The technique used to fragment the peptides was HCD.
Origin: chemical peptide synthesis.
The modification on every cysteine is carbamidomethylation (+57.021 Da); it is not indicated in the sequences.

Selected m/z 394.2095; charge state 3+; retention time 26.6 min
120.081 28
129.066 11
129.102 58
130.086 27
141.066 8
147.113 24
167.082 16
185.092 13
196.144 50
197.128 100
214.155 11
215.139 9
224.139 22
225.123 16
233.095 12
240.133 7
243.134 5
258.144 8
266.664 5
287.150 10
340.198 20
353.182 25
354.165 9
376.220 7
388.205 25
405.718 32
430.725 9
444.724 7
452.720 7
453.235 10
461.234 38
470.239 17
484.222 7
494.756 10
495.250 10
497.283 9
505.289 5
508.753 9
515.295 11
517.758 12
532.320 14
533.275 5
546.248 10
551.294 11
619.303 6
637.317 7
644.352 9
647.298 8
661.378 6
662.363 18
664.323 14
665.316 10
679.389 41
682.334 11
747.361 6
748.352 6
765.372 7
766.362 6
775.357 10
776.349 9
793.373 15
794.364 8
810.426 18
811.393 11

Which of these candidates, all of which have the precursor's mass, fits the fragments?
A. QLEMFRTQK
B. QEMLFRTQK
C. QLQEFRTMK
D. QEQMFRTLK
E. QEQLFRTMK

Answer: A

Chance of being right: 0.99
Peak annotations: 120.081 (imm. F); 129.102 (y1-H2O); 130.086 (y1-NH3); 147.113 (y1); 214.155 (a2); 215.139 (int(LE-CO)); 224.139 (b2-H2O); 225.123 (b2-NH3); 243.134 (int(LE)); 258.144 (y2-NH3); 266.664 (y4 2+); 340.198 (y5 2+); 353.182 (b3-H2O); 354.165 (b3-NH3); 376.220 (y3); 388.205 (precursor-H2O 3+); 405.718 (y6 2+); 444.724 (b7-H2O 2+); 461.234 (y7-H2O 2+); 470.239 (y7 2+); 484.222 (b4-H2O); 508.753 (b8-H2O 2+); 515.295 (y4-NH3); 517.758 (b8 2+); 532.320 (y4); 661.378 (y5-H2O); 662.363 (y5-NH3); 679.389 (y5); 810.426 (y6)